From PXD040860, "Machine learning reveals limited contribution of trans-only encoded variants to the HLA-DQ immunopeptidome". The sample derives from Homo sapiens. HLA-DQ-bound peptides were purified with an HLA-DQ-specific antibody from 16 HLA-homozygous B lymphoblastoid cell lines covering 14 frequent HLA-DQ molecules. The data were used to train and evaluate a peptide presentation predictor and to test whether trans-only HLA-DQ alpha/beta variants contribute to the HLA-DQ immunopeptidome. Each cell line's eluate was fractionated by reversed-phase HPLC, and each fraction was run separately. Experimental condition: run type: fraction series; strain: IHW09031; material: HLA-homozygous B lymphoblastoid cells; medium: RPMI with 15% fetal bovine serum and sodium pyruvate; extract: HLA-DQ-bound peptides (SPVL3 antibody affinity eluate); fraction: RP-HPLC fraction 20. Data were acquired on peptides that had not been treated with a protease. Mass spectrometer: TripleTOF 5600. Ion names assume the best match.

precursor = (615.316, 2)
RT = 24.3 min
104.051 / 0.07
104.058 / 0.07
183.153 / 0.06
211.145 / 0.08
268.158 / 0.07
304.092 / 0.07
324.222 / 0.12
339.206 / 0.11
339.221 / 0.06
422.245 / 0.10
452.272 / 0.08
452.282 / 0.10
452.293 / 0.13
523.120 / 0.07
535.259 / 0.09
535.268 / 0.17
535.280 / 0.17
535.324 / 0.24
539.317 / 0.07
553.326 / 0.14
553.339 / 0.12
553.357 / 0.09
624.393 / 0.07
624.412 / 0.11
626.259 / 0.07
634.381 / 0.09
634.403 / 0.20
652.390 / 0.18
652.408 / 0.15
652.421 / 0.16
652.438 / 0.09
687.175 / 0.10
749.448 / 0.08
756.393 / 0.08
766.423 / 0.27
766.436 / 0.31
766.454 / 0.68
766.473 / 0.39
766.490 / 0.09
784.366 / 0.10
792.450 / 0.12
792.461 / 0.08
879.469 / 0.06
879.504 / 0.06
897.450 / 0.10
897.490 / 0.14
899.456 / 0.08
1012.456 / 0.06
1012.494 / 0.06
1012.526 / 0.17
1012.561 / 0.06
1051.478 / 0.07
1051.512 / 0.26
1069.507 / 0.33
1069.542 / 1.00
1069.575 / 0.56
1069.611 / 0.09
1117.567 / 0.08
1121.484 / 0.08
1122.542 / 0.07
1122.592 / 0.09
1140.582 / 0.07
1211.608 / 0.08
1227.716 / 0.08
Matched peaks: 211.15 b2; 452.28 b5; 553.34 b6; 652.41 b7; 766.45 b8; 897.49 b9; 1012.53 b10; 1069.54 b11; 1140.58 b12; 535.32 b6-H2O; 634.40 b7-H2O; 879.47 b9-H2O; 1051.51 b11-H2O; 1122.59 b12-H2O; 183.15 a2; 624.41 a7; 339.21 int. PIGA; 539.32 int. PIGATV; 104.05 immonium M
Candidate: LPIGATVNMDGAA - high
Theoretical neutral mass: 1228.6122 Da
Matched intensity: 40%
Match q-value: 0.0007
Measured neutral mass: 1228.617 Da